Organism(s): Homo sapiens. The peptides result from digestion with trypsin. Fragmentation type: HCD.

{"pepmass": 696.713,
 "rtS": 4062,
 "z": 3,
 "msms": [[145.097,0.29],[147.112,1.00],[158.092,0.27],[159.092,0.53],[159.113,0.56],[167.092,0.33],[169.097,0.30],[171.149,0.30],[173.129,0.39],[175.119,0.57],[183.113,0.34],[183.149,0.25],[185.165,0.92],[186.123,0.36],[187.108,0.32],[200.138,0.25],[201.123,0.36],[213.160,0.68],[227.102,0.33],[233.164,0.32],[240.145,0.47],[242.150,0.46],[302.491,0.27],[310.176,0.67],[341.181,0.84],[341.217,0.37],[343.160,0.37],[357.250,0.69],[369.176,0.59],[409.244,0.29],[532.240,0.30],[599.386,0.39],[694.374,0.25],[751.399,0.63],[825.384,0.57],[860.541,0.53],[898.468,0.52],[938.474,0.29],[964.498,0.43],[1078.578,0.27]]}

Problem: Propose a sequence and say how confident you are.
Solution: VLQPHQNFLLFGADVVYK (99%)

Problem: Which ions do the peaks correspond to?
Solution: 147.11 (y1), 185.17 (a2), 213.16 (b2), 310.18 (y2), 341.22 (b3), 343.16 (int. GADV), 409.24 (y3), 694.37 (y6), 751.40 (y7), 898.47 (y8), 964.50 (b8)

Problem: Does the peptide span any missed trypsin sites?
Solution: No site was missed.

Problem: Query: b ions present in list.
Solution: b2, b3 and b8.

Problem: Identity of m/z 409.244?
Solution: m/z 409.244, ion y3, the last 3 residues (VYK), charge 1+.